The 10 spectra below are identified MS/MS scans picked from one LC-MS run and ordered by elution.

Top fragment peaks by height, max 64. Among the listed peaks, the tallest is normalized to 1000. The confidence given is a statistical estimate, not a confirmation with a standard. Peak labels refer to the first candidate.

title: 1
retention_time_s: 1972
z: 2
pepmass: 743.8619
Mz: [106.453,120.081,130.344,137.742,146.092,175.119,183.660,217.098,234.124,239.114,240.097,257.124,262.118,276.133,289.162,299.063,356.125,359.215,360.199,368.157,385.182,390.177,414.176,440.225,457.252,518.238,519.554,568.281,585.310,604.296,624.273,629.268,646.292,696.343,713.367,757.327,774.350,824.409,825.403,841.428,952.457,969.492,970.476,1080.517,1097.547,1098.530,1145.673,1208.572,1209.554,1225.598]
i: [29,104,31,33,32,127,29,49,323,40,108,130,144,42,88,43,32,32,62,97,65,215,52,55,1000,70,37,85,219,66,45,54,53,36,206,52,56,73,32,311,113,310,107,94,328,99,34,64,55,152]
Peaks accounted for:
  120.081 imm F
  175.119 y1+
  234.124 a2+
  257.124 int(QQ)
  262.118 b2+
  276.133 int(FQ)
  289.162 y2+
  360.199 y3+
  385.182 int(QQQ)
  390.177 b3+
  440.225 y4-NH3+
  457.252 y4+
  518.238 b4+
  568.281 y5-NH3+
  585.310 y5+
  629.268 b5-NH3+
  646.292 b5+
  696.343 y6-NH3+
  713.367 y6+
  757.327 b6-NH3+
  774.350 b6+
  824.409 y7-NH3+
  841.428 y7+
  952.457 y8-NH3+
  969.492 y8+
  1080.517 y9-NH3+
  1097.547 y9+
  1208.572 y10-NH3+
  1225.598 y10+
Putative IDs:
1. NFQQQQQQPANR [0.99]
Explained intensity: 81%
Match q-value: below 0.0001
Measured neutral mass: 1485.709 Da

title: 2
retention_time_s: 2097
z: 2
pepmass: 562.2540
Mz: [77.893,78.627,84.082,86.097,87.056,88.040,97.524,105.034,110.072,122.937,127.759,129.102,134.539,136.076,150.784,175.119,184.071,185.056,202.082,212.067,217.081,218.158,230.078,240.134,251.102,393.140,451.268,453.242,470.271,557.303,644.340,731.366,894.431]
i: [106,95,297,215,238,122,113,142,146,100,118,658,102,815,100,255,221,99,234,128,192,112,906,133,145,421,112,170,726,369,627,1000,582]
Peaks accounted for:
  87.056 a1+
  88.040 imm D
  136.076 imm Y
  175.119 y1+
  202.082 a2+
  212.067 b2-H2O+
  230.078 b2+
  251.102 int(YS)
  393.140 b3+
  453.242 y4-NH3+
  470.271 y4+
  557.303 y5+
  644.340 y6+
  731.366 y7+
  894.431 y8+
Putative IDs:
1. NDYSSSPPTR [0.99]
Explained intensity: 69%
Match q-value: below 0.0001
Measured neutral mass: 1122.493 Da

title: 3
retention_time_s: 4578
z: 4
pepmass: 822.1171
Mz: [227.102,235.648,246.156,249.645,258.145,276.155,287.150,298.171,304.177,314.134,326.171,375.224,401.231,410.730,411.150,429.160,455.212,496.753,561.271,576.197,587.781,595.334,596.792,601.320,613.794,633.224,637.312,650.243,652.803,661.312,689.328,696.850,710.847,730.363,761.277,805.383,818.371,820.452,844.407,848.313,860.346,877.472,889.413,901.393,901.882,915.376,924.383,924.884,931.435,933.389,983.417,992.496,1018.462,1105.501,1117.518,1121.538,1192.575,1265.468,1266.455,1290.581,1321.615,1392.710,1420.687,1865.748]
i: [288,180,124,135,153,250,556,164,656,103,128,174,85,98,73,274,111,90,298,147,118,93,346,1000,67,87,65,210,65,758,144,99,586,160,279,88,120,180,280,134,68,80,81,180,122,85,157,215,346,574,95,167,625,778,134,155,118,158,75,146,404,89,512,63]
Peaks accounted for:
  227.102 int(PE)
  249.645 b4++
  258.145 y2-H2O+
  276.155 y2+
  287.150 b2-NH3+
  298.171 b5++
  304.177 b2+
  314.134 int(PES)
  326.171 int(EVP)
  375.224 y3+
  401.231 b3+
  410.730 b7++
  429.160 int(PESD)
  455.212 int(EVPE)
  496.753 b9++
  561.271 b10++
  576.197 int(PESDM[+15.9949])
  587.781 b11-H2O++
  595.334 b5+
  596.792 b11++
  601.320 y5+
  652.803 b12-NH3++
  661.312 b12++
  710.847 b13++
  730.363 y6+
  820.452 b7+
  844.407 y7+
  877.472 b8+
  901.393 y17-CH4SO++
  924.383 y17-H2O++
  924.884 y17-NH3++
  931.435 y8+
  933.389 y17++
  992.496 b9+
  1018.462 y9+
  1105.501 y10+
  1121.538 b10+
  1192.575 b11+
  1290.581 y12+
  1321.615 b12+
  1420.687 b13+
Putative IDs:
1. FRPPPPQGDEAEVPESDM[+15.9949]GQSSSNEPEVEK [0.99]
Explained intensity: 82%
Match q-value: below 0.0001
Source protein: Hsp70-Hsp90 organizing protein 1 (HOP1, Q9LNB6)
Measured neutral mass: 3284.439 Da

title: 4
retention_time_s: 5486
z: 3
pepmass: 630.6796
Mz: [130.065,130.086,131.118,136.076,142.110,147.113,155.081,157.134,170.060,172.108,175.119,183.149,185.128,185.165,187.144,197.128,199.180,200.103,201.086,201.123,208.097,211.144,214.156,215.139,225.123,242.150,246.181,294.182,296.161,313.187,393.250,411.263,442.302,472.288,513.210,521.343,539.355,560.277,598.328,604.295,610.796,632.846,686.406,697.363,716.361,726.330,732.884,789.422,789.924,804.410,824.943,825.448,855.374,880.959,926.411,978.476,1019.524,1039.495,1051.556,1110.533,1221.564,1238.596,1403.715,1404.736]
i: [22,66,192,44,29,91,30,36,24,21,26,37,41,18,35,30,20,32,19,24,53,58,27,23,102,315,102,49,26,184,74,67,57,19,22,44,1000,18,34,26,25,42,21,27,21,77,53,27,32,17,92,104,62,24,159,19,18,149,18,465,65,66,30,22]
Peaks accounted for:
  130.086 y1-NH3+
  147.113 y1+
  157.134 int(AL-CO)
  172.108 int(QA-CO)
  185.128 int(AL)
  197.128 int(PV)
  200.103 int(QA)
  201.086 int(AE)
  214.156 a2+
  225.123 b2-NH3+
  242.150 b2+
  246.181 y2+
  294.182 int(PPV)
  296.161 b3-NH3+
  313.187 b3+
  393.250 int(PPVV)
  442.302 y4+
  513.210 int(PWND)
  539.355 y5+
  632.846 y11++
  697.363 y12++
  732.884 y13++
  789.422 y14++
  789.924 y14++ M+1
  824.943 y15++
  825.448 y15++ M+1
  1051.556 y9+
Putative IDs:
1. IQALAEGRPWNDPPVVK [0.99]
Explained intensity: 56%
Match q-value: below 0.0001
Measured neutral mass: 1889.017 Da

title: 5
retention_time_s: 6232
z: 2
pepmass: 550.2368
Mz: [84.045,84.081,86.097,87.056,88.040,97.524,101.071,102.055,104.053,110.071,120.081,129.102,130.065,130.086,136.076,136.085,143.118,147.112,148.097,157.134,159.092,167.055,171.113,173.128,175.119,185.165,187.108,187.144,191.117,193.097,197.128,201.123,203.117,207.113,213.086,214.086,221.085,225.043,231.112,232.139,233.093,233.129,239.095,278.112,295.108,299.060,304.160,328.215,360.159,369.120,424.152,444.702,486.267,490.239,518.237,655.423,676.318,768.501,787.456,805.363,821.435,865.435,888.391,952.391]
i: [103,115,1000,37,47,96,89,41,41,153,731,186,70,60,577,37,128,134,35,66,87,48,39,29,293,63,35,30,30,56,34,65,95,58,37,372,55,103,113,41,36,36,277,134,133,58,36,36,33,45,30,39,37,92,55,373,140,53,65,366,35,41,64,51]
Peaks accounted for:
  84.045 imm E-H2O
  102.055 imm E
  104.053 imm M
  120.081 imm F
  159.092 imm W
  175.119 y1+
  231.112 b2-CH4SO+
  295.108 b2+
  304.160 y2+
  424.152 b3+
  490.239 y3+
  518.237 precursor-CH4SO++
  676.318 y4+
  805.363 y5+
  888.391 y6-CH4SO+
  952.391 y6+
Putative IDs:
1. FM[+15.9949]EWWER [0.99]
Explained intensity: 31%
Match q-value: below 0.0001
Measured neutral mass: 1098.459 Da

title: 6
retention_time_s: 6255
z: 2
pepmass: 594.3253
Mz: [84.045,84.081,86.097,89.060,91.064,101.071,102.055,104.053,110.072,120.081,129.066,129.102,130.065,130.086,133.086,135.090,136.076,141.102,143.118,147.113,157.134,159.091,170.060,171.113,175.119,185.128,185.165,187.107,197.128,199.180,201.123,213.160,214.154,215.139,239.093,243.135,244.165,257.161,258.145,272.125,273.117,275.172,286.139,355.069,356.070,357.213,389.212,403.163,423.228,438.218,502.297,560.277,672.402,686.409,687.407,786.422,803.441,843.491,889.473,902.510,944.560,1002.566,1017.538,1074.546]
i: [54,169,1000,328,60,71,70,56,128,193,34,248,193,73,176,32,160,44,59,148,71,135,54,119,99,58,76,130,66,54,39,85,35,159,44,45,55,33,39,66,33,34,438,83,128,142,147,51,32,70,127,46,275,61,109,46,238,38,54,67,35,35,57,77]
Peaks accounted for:
  84.045 imm Q-NH3
  84.081 imm K-NH3
  86.097 imm L/I
  101.071 imm Q
  104.053 imm M
  129.102 y1-H2O+
  130.086 y1-NH3+
  143.118 a2+
  147.113 y1+
  171.113 b2+
  257.161 y2-H2O+
  258.145 a3+
  272.125 int(GDV)
  275.172 y2+
  286.139 b3+
  389.212 y3+
  403.163 int(GDVM)
  502.297 y4+
  672.402 y6+
  786.422 y7-NH3+
  803.441 y7+
  902.510 y8+
  1017.538 y9+
Putative IDs:
1. LGDVMGILNQK [0.99]
Explained intensity: 50%
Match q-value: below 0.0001
Measured neutral mass: 1186.636 Da

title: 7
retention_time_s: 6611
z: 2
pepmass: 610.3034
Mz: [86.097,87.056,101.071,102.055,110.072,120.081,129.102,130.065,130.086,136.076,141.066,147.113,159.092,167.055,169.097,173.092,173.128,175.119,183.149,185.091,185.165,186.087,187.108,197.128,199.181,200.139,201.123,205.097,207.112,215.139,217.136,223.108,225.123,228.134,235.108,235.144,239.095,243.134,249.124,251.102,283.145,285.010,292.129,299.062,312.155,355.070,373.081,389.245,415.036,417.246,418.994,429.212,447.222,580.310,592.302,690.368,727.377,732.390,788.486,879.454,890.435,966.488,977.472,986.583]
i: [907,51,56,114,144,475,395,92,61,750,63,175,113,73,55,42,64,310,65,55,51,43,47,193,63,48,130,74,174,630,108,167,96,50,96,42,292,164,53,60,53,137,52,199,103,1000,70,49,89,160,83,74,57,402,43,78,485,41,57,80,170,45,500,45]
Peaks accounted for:
  86.097 imm L/I
  102.055 a1+
  120.081 imm F
  136.076 imm Y
  173.128 int(LS-CO)
  175.119 y1+
  201.123 int(LS)
  215.139 a2+
  223.108 int(SY-CO)
  225.123 b2-H2O+
  243.134 b2+
  251.102 int(SY)
  312.155 b3-H2O+
  417.246 y3+
  580.310 y4+
  727.377 y5+
  890.435 y6+
  977.472 y7+
Putative IDs:
1. ELSYFYLER [0.99]
Explained intensity: 53%
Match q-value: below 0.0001
Measured neutral mass: 1218.592 Da

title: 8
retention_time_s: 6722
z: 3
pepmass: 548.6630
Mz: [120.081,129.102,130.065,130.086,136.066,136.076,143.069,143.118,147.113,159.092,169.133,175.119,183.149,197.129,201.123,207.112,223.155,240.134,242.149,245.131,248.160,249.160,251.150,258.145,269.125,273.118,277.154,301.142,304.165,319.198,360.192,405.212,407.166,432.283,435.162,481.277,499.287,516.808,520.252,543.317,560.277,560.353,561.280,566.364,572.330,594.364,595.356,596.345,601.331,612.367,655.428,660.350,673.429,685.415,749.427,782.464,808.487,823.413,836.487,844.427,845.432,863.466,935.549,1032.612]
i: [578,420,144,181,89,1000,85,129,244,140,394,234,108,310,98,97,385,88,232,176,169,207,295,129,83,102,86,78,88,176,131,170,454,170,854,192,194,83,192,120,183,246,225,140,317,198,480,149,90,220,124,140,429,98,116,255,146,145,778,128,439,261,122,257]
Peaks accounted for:
  129.102 y1-H2O+
  130.086 y1-NH3+
  136.076 imm Y
  147.113 y1+
  240.134 b2-H2O+
  248.160 y2+
  258.145 b2+
  319.198 y3+
  360.192 int(PVY)
  405.212 int(YIQ)
  432.283 y4+
  481.277 b4-H2O+
  499.287 b4+
  516.808 y9++
  543.317 y5-NH3+
  594.364 b5-H2O+
  595.356 b5-NH3+
  601.331 int(PVYIQ)
  612.367 b5+
  673.429 y6+
  685.415 y12-NH3++
  749.427 b13++
  808.487 b7+
  836.487 y7+
  935.549 y8+
  1032.612 y9+
Putative IDs:
1. EKQLLPVYIQIATK [0.99]
Explained intensity: 43%
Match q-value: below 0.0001
Measured neutral mass: 1642.967 Da

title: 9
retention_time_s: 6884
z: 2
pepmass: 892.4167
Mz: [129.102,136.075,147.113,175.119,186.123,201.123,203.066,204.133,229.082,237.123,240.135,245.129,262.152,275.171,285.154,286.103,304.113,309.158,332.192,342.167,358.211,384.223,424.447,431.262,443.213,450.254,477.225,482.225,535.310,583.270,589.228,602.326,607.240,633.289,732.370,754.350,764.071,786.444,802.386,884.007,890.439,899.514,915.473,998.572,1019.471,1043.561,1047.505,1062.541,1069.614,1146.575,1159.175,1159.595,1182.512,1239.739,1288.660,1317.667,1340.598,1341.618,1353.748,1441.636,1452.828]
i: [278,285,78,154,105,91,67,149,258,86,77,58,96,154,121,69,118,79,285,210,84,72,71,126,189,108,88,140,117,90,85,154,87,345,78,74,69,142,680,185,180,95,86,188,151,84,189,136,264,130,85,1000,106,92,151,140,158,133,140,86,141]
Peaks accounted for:
  136.075 imm Y
  175.119 y1+
  203.066 b2+
  286.103 b3-H2O+
  304.113 b3+
  358.211 int(PFL)
  477.225 y4+
  607.240 b6-H2O+
  802.386 y7+
  915.473 y8+
  1062.541 y9+
  1159.595 y10+
  1317.667 y12+
Putative IDs:
1. SDTYGTPFLPVEGNMR [0.99]
Explained intensity: 31%
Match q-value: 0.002
Measured neutral mass: 1782.819 Da
Likely interfering peptide: RPATFLNVVALGNVGAGK/2 at m/z 892.51, with y1+ 147.113, y2+ 204.133, y3+ 275.171, y4+ 332.192, y5+ 431.262, y7+ 602.326, y9+ 786.444, b8+ 899.514, b9+ 998.572, b10+ 1069.614, b14+ 1452.828

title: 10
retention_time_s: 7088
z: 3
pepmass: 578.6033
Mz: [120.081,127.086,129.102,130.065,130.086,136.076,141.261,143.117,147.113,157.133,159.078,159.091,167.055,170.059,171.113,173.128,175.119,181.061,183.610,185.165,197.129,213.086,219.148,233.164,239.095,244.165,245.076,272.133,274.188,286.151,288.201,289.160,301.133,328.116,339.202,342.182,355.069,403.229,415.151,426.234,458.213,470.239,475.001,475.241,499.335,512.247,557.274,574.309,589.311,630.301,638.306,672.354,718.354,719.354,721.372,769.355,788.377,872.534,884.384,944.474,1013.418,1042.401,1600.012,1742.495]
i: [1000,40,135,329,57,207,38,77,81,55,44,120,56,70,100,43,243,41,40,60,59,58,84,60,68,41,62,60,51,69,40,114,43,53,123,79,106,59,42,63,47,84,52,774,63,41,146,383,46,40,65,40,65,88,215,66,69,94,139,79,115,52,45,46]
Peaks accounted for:
  120.081 imm F
  159.091 imm W
  175.119 y1+
  213.086 int(PD)
  245.076 int(DE)
  272.133 y2-NH3+
  289.160 y2+
  328.116 int(PDD)
  339.202 int(PLQ)
  342.182 b3+
  426.234 int(PLQS)
  458.213 y3-NH3+
  470.239 b4+
  475.241 y3+
  557.274 b5+
  574.309 y4+
  721.372 y5+
  769.355 b7+
  884.384 b8+
  1013.418 b9+
Putative IDs:
1. MPLQSPDDEFVWNR [0.99]
Explained intensity: 56%
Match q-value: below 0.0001
Measured neutral mass: 1732.788 Da

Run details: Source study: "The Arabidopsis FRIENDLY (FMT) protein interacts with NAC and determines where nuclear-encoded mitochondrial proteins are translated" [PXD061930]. Taxonomy: Arabidopsis thaliana. Sample details: material: seedlings; time: 8 days growth, 6 h biotin labelling; medium: liquid medium; extract: streptavidin-purified biotinylated proteins, on-bead trypsin digest. Digestion of the proteins employed trypsin. MS instrument: Q Exactive Plus.